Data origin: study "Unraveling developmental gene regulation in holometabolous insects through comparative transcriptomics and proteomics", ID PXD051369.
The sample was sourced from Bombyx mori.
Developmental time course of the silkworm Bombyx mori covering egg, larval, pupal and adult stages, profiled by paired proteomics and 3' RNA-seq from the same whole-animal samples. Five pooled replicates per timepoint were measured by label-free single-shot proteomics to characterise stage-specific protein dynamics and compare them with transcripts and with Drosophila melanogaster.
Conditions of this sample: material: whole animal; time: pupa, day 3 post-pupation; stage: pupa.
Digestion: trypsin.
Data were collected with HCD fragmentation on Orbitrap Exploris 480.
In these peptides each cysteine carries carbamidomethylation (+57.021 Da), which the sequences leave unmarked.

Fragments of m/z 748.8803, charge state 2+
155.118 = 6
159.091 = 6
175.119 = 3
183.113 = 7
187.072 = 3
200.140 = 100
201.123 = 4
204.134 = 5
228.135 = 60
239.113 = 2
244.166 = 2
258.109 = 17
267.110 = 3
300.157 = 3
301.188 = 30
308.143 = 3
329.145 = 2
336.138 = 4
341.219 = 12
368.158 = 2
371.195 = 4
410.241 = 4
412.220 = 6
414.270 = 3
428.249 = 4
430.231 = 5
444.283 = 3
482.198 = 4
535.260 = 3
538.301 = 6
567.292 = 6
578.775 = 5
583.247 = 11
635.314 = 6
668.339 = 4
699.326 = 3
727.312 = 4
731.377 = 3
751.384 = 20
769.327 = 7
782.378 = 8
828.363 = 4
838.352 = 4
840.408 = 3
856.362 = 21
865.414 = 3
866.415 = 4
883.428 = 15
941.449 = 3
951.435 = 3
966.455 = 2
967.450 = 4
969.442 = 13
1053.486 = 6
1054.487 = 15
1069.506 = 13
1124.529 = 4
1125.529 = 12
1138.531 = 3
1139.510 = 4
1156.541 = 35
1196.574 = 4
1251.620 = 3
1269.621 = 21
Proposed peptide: NIISWTNTHEPGK (99%)
Monoisotopic mass: 1495.7419 Da | Precursor error: +2.7 ppm | Share of listed intensity explained: 65% | Cleavages seen: 10 of 12 | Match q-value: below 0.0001 | Species: Bombyx mori | Measured neutral mass: 1495.746 Da
Peak annotations: a(2) = 200.140; b(2) = 228.135; y(10) = 1156.541; y(3) = 301.188; y(11) = 1269.621; y(8) = 883.428; y(9) = 1069.506; b(3) = 341.219; y(7) = 782.378; internal IS-H2O = 183.113; W immonium = 159.091; y(11) 2+ = 635.314; y(4)-H2O = 412.220; y(5) = 567.292; y(2) = 204.134; y(10) 2+ = 578.775; y(4) = 430.231; y(6) = 668.339; internal NTHE = 482.198; internal IS = 201.123; b(4) = 428.249; y(10)-NH3 = 1139.510; b(10) = 1196.574; b(4)-H2O = 410.241; y(10)-H2O = 1138.531; y(8)-H2O = 865.414; y(9) 2+ = 535.260; internal HE = 267.110; y(11)-H2O = 1251.620; internal THE = 368.158; internal TH = 239.113